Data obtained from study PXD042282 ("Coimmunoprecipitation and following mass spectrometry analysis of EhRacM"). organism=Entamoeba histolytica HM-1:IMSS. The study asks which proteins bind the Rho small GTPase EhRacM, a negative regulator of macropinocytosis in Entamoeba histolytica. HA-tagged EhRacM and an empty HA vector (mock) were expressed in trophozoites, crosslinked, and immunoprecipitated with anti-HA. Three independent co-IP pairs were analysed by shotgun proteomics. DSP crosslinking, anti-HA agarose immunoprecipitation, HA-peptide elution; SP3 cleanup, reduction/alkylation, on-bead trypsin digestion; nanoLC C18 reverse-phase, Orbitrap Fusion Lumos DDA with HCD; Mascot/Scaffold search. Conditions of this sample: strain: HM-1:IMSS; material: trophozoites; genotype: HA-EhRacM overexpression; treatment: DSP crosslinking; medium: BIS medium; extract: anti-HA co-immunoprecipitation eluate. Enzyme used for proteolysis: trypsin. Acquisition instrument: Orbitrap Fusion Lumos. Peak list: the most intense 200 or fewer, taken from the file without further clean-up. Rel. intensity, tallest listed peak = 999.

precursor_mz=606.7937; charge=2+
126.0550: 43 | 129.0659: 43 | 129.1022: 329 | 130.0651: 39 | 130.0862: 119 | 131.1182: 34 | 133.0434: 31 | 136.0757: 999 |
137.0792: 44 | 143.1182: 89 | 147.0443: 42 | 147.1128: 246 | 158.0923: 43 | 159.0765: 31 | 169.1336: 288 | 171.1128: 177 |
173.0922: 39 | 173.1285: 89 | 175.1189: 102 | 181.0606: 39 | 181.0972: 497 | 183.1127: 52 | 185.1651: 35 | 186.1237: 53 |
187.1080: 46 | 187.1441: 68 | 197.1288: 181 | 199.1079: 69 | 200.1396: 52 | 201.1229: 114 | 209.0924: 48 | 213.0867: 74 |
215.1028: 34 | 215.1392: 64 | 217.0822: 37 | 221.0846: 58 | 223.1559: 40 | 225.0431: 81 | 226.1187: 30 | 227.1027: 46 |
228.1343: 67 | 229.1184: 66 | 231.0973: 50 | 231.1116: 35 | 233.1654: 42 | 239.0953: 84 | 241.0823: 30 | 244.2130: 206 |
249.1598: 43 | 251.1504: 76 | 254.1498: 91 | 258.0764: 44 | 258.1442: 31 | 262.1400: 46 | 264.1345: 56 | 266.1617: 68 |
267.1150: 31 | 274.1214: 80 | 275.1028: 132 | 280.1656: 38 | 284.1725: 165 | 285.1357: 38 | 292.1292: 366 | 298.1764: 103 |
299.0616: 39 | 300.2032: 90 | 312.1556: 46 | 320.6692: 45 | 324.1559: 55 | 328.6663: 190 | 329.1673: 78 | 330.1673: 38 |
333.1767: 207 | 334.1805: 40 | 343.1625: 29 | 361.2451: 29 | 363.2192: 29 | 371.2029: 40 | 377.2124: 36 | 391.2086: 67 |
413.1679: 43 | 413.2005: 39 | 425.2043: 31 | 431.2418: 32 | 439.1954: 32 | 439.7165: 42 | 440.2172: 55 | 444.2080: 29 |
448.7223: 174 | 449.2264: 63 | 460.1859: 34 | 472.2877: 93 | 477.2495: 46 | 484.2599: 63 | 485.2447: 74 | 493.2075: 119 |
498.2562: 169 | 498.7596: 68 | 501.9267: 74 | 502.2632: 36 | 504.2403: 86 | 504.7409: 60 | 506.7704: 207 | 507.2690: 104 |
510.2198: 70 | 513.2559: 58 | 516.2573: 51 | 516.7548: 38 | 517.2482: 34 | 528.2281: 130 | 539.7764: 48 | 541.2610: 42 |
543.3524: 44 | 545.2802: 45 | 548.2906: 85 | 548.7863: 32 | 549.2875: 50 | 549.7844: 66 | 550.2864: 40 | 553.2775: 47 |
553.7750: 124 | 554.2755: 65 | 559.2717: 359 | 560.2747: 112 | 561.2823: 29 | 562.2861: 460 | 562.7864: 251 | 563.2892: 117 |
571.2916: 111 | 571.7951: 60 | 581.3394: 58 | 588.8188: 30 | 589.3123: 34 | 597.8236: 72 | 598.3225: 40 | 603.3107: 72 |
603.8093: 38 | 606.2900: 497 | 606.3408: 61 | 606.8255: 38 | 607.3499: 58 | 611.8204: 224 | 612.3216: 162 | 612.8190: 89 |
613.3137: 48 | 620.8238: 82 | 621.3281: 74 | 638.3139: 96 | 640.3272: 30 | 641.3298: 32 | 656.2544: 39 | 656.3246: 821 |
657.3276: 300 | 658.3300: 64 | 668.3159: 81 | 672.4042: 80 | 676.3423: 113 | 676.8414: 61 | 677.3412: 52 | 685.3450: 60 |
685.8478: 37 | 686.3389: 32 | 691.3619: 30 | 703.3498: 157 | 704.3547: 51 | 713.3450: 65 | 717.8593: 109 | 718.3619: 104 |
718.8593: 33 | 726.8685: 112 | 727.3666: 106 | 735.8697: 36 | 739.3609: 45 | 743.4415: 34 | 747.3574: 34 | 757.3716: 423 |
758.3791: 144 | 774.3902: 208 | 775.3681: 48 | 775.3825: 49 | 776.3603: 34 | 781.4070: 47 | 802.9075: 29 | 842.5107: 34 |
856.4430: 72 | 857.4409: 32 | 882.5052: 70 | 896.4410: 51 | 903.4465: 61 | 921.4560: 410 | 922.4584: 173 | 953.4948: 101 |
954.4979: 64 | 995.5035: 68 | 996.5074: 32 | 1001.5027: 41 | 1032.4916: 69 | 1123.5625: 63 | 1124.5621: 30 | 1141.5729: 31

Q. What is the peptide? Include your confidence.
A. YQFASANFHK (high, 99%)

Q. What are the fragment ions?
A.
* 129.1022 = y1-18
* 130.0862 = y1-17
* 136.0757 = immonium Y
* 137.0792 = immonium Y isotope
* 147.1128 = y1
* 264.1345 = a2
* 266.1617 = y2-18
* 274.1214 = b2-18
* 275.1028 = b2-17
* 284.1725 = y2
* 292.1292 = b2
* 431.2418 = y3
* 439.1954 = b3
* 493.2075 = b4-17
* 516.2573 = y9-18^2+
* 516.7548 = y9-18^2+ isotope
* 545.2802 = y4
* 685.3450 = y6-18
* 703.3498 = y6
* 704.3547 = y6 isotope
* 757.3716 = y7-17
* 758.3791 = y7-17 isotope
* 774.3902 = y7
* 903.4465 = y8-18
* 921.4560 = y8
* 922.4584 = y8 isotope
* 1032.4916 = y9-17

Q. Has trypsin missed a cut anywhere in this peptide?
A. No missed sites.

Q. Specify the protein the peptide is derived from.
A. Proteasome subunit beta (EHI_049330, C4LUD5), residues 34 to 43.

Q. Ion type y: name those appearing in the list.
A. y1, y2, y3, y4, y6, y7 and y8.

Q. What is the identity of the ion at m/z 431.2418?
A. m/z 431.2418 is assigned as y3, that is, the last 3 residues (FHK), charge 1+.